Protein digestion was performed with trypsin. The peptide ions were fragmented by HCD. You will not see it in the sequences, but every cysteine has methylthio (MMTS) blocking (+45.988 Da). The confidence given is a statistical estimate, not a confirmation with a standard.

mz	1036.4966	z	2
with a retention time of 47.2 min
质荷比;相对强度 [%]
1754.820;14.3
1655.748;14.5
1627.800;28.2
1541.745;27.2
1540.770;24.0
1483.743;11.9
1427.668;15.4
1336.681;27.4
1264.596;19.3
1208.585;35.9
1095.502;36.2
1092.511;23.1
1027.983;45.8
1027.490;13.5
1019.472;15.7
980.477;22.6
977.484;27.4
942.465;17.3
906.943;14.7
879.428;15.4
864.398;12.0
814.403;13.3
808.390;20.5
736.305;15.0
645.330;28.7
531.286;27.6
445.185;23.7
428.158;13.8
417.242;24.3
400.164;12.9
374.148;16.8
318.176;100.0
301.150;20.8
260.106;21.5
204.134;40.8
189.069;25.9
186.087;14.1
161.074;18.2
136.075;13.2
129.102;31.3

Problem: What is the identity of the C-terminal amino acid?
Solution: That is lysine (K).

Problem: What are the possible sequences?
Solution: GMANASGFKIDTAYNNVNGK
Match confidence: very strong

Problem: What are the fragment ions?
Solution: 204.134: y2, 318.176: y3, 417.242: y4, 531.286: y5, 645.330: y6, 808.390: y7, 879.428: y8, 980.477: y9, 1095.502: y10, 1208.585: y11, 1336.681: y12, 1483.743: y13, 1540.770: y14, 1627.800: y15, 814.403: y15++, 906.943: y17++, 942.465: y18++, 189.069: b2, 260.106: b3, 374.148: b4, 445.185: b5, 736.305: b8, 864.398: b9, 977.484: b10, 1092.511: b11, 1264.596: b13, 1427.668: b14, 1655.748: b16, 1754.820: b17, 129.102: y1-H2O, 301.150: y3-NH3, 428.158: b5-NH3, 161.074: a2, 1027.490: precursor-H2O++, 1027.983: precursor-NH3++, 186.087: int. AN, 136.075: imm(Y)

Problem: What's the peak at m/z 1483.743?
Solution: The ion observed at m/z 1483.743 is y13. It represents the last 13 residues (FKIDTAYNNVNGK), charge 1+.

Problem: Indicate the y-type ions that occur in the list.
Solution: y2, y3, y4, y5, y6, y7, y8, y9, y10, y11, y12, y13, y14, y15, y17 and y18.

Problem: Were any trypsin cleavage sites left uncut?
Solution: 1, after K9.

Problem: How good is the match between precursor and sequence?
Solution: A theoretical m/z of 1036.4969 puts the error at -0.3 ppm.